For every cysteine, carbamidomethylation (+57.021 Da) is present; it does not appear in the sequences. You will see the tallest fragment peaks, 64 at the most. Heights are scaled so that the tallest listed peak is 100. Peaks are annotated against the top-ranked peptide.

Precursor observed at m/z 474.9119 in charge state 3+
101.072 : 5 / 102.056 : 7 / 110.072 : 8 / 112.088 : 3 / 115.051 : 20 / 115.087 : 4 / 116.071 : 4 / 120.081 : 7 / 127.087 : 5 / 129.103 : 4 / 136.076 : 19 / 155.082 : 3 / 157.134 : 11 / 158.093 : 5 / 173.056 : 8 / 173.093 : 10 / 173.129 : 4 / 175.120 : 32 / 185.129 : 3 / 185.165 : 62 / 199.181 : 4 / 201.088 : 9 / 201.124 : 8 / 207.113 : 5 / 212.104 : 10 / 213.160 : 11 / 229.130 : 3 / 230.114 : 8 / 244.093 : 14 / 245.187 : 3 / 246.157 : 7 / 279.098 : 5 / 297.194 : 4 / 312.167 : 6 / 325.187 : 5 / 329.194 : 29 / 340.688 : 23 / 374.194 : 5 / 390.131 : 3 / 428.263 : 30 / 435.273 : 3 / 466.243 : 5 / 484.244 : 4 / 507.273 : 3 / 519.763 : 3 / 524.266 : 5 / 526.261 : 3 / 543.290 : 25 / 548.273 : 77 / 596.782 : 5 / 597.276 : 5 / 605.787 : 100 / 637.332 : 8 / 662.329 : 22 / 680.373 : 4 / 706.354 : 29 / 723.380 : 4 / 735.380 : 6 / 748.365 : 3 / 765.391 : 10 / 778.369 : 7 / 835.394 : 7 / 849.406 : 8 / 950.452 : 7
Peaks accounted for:
  175.120 y1
  246.157 y2
  524.266 y4
  680.373 y5
  340.688 y5²⁺
  484.244 y8²⁺
  519.763 y9²⁺
  548.273 y10²⁺
  605.787 y11²⁺
  662.329 y12²⁺
  213.160 b2
  158.093 y1-NH3
  229.130 y2-NH3
  778.369 y6-NH3
  849.406 y7-NH3
  950.452 y8-NH3
  596.782 y11-H2O²⁺
  597.276 y11-NH3²⁺
  185.165 a2
  155.082 int(AT-H2O)
  173.056 int(DG)
  173.093 int(AT)
  212.104 int(GAT-H2O)
  230.114 int(GAT)
  244.093 int(DGA)
  112.088 imm. R-NH3
  120.081 imm. F
ID: VIDGATADRFMAR [near certain, 99%]
Modifications: none
Molecular formula: C60H99N19O19S
Theoretical neutral mass: 1421.7085 Da
Precursor mass error: +3.7 ppm
Bonds covered: 9 of 12
Taxon: Candidatus Nitrospira
Neutral mass: 1421.714 Da

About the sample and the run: The sample was obtained from Candidatus Nitrospira inopinata. Cells lysed in urea/thiourea, reduced with DTT, alkylated with iodoacetamide, trypsin digested, desalted on C18 ZipTips; nanoLC-MS on Q Exactive HF, Orbitrap MS 350-1550 m/z at 120,000 resolution. Enzyme: trypsin. Acquisition: HCD on Q Exactive HF.